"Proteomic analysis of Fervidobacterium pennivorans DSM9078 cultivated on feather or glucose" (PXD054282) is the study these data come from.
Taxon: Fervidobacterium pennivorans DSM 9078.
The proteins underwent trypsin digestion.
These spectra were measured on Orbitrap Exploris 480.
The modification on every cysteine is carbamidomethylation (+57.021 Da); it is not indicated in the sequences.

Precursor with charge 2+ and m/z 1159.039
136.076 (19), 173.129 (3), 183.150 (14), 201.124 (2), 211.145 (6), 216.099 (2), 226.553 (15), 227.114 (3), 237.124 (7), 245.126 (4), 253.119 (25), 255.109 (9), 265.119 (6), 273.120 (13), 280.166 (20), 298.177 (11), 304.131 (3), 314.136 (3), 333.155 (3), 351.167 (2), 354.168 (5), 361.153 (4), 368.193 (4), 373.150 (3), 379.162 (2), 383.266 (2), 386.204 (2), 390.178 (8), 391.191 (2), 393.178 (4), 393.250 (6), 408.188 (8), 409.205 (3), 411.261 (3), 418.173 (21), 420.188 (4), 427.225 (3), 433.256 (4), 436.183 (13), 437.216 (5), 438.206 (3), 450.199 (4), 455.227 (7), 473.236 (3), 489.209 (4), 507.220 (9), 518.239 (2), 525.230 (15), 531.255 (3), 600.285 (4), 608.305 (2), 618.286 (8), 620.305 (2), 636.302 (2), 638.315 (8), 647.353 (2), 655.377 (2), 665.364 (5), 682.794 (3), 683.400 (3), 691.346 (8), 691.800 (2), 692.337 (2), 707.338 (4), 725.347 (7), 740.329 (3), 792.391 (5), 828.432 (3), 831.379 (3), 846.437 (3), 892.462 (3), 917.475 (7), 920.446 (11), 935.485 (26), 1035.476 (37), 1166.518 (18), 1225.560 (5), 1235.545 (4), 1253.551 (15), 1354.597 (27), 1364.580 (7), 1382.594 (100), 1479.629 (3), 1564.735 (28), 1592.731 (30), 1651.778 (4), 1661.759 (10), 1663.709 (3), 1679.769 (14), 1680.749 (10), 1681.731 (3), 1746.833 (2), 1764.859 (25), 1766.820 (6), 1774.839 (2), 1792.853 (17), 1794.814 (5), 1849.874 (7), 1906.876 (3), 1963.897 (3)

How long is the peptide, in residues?
Number of residues: 21.

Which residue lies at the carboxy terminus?
Alanine, written A.

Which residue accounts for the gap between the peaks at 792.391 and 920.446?
The gap amounts to 128.055; the matching residue is glutamine (Q) at residue mass 128.059.

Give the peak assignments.
y2 (253.119) | y3 (354.168) | y6 (525.230) | y7 (638.315) | y8 (725.347) | y10 (935.485) | b3 (433.256) | b5 (691.346) | b6 (792.391) | b7 (920.446) | b8 (1035.476) | b9 (1166.518) | b10 (1253.551) | b11 (1382.594) | b11++ (691.800) | b12 (1479.629) | b12++ (740.329) | b13 (1592.731) | b14 (1679.769) | b15 (1792.853) | b16 (1849.874) | b17 (1906.876) | b18 (1963.897) | y4-H2O (393.178) | y5-H2O (450.199) | y6-H2O (507.220) | y7-H2O (620.305) | y8-H2O (707.338) | y10-H2O (917.475) | b10-H2O (1235.545) | b11-H2O (1364.580) | b11-H2O++ (682.794) | b14-H2O (1661.759) | b14-H2O++ (831.379) | b15-H2O (1774.839) | a10 (1225.560) | a11 (1354.597) | a13 (1564.735) | a14 (1651.778) | a15 (1764.859) | int IS-CO (173.129) | int PI-CO (183.150) | int IS (201.124) | int PI (211.145) | int GGT (216.099) | int TY-CO (237.124) | int TY (265.119) | int GGGT (273.120) | int PIS-H2O (280.166) | int PIS (298.177) | int SEP (314.136) | int GGTY (379.162) | int PISI (411.261) | immonium Y (136.076)

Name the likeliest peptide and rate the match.
* IYREETQDMSEPISIGGGTYA: very high

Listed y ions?
y2, y3, y6, y7, y8 and y10.